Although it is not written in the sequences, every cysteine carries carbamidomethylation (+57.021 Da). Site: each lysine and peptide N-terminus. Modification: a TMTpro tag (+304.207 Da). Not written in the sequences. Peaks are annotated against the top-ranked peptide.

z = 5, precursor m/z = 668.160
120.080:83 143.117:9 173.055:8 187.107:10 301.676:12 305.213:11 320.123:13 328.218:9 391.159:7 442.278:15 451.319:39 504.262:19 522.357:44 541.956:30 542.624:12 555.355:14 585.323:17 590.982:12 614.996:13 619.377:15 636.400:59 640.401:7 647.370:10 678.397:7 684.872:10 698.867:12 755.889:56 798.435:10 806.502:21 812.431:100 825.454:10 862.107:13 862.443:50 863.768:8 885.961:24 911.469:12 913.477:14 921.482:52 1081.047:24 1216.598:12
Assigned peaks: 451.319: y(1), 522.357: y(2), 636.400: y(3), 806.502: y(5), 555.355: b(2), 698.867: b(10)^2, 755.889: b(11)^2, 504.262: b(11)^3, 812.431: b(12)^2, 541.956: b(12)^3, 885.961: b(13)^2, 590.982: b(13)^3, 921.482: b(14)^2, 1081.047: b(17)^2, 1216.598: b(20)^2, 619.377: y(3)-NH3, 173.055: internal GD, 320.123: internal FGD, 391.159: internal AFGD, 120.080: imm. F, 305.213: cleaved tag
Proposed sequence: HLVGGERDPMNLFAFGDVDGVGINAK (99%)
Mods: only the fixed ones
Chemical formula: C136[13C]14H236N36[15N]4O43S
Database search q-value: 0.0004
Organism: Homo sapiens
Neutral mass: 3335.764 Da

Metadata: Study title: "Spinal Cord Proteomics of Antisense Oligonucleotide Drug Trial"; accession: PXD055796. The sample analysed here came from Homo sapiens. Sample conditions: run type: fraction series; material: spinal cord tissue; extract: high-pH reversed-phase peptide fraction; fraction: 05. Cleavage enzyme: trypsin. Instrument: Orbitrap Astral; fragmentation: HCD.